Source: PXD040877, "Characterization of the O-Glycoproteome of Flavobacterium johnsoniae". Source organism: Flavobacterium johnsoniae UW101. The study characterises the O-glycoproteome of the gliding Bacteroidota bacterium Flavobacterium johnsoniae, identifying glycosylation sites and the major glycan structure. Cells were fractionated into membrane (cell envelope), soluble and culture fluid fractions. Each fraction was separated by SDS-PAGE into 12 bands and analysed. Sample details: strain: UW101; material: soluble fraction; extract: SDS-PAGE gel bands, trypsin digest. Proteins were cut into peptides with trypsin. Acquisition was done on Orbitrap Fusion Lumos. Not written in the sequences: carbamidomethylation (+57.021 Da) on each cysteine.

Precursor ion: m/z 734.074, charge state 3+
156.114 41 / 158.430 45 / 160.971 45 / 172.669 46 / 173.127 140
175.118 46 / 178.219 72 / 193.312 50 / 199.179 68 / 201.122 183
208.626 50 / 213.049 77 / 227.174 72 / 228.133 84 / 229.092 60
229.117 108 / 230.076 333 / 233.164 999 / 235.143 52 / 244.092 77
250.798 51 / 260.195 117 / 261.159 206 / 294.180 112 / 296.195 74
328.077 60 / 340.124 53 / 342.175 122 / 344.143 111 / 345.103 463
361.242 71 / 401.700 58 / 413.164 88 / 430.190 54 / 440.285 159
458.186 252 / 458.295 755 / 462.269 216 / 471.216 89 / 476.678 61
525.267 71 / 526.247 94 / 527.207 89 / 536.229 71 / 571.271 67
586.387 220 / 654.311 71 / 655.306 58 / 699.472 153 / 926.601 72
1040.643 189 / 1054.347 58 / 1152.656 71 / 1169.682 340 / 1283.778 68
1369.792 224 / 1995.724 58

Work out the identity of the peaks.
[(260.20, "y2 +LK"), (361.24, "y3 +T"), (458.30, "y4 +P"), (586.39, "y5 +K"), (699.47, "y6 +L"), (926.60, "y8 +NI"), (1040.64, "y9 +N"), (1169.68, "y10 +E"), (1369.79, "y12 +SI"), (261.16, "b2 +FL"), (440.29, "y4-H2O"), (1152.66, "y10-NH3"), (233.16, "a2"), (173.13, "internal-LS-CO"), (199.18, "internal-LL-CO"), (201.12, "internal-LS"), (227.17, "internal-LL"), (228.13, "internal-LN"), (229.09, "internal-NN"), (229.12, "internal-DL"), (230.08, "internal-ND"), (244.09, "internal-EN"), (342.18, "internal-NNI"), (344.14, "internal-DDL"), (345.10, "internal-NDD"), (458.19, "internal-LNDD"), (471.22, "internal-IENN")]

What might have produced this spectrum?
FLNDDLLSIENNILKPTLK [99%]

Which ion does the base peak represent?
m/z 233.164 is identified as a2, representing the first 2 residues (FL), charge 1+, minus CO.

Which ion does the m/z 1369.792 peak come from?
mz=1369.792; ion=y12; description=the last 12 residues (SIENNILKPTLK), charge 1+